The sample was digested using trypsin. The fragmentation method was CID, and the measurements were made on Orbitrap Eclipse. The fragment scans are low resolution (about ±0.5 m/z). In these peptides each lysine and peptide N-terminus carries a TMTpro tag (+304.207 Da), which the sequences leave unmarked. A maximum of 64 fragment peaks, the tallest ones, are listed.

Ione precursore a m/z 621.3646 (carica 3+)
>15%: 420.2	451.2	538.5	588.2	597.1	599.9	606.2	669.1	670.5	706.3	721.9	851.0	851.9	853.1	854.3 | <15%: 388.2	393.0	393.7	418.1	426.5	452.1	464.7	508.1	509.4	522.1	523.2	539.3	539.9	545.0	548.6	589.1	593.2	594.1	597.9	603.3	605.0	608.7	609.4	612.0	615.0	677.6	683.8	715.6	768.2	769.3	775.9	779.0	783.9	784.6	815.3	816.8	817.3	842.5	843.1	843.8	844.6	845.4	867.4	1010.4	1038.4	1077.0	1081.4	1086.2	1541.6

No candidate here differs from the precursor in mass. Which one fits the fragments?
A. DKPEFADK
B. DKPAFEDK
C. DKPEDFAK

Which one? C, DKPEDFAK. Matched b and y ions: 9 for A, 7 for B and 13 for C.

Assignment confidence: 0.99
Interpreted peaks:
- 420.2: b1
- 426.5: b2^2
- 451.2: y1
- 452.1: y1+i
- 522.1: y2
- 523.2: y2+i
- 539.9: b4^2
- 588.2: b5-H2O^2
- 597.1: b5^2
- 669.1: y3
- 670.5: b6^2
- 706.3: b7^2
- 721.9: y7^2
- 1010.4: y6